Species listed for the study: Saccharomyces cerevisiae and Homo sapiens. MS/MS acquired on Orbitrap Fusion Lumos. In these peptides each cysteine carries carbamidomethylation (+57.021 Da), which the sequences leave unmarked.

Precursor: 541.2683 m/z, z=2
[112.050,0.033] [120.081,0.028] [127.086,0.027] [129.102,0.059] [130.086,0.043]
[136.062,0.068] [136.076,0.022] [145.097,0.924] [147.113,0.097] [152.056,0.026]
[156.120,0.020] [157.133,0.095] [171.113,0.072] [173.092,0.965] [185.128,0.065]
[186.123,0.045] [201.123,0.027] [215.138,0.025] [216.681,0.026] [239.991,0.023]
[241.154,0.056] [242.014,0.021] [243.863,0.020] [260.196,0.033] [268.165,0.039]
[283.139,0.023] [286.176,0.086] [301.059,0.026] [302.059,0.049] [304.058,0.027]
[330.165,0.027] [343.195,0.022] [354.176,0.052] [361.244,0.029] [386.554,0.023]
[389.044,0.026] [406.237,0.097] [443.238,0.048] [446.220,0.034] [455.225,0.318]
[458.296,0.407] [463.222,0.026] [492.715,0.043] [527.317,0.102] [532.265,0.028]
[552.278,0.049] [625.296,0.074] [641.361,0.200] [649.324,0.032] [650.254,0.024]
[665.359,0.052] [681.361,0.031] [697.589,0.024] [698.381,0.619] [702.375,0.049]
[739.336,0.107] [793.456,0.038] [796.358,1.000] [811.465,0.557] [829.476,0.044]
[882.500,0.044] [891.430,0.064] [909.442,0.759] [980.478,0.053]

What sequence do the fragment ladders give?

A neutral mass of 1080.522 Da follows from the precursor at m/z 541.2683 with charge 2+.

y ladder, starting at 19.018 for water plus a proton, read from the C-terminus:
y1 147.113: +128.095 = K
y2 260.196: +113.083 = L/I
y3 361.244: +101.048 = T
y4 458.296: +97.052 = P
y5 625.296: +167.000 = S(+79.97)
y6 739.336: +114.040 = N
y7 796.358: +57.022 = G
y8 909.442: +113.084 = L/I
y9 980.478: +71.036 = A
From the end of the y ladder to the whole peptide (MH+): 101.05 = T

b series read N-terminus first; origin at a proton (1.007):
b2 173.092: +172.085 = possibly A + T (order not shown)
b3 286.176: +113.084 = L/I
b4 343.195: +57.019 = G

Sequence matched: TALGNS[Phospho]PTLK (theoretical mass 1080.522 Da). Caveat: nothing in these steps tells L from I.

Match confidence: secure, 99%
Peak labels: 129.10 [y1-18], 130.09 [y1-17], 145.10 [a2], 147.11 [y1], 157.13 [internal AL-28], 171.11 [internal LG], 173.09 [b2], 185.13 [internal AL], 215.14 [internal TL], 260.20 [y2], 268.17 [b3-18], 286.18 [b3], 343.20 [b4], 361.24 [y3], 406.24 [y8-98(2+)], 446.22 [y8-18(2+)], 455.23 [y8(2+)], 458.30 [y4], 527.32 [y5-98], 532.27 [parent-18(2+)], 625.30 [y5], 641.36 [y6-98], 698.38 [y7-98], 739.34 [y6], 796.36 [y7], 811.47 [y8-98], 882.50 [y9-98], 891.43 [y8-18], 909.44 [y8], 980.48 [y9]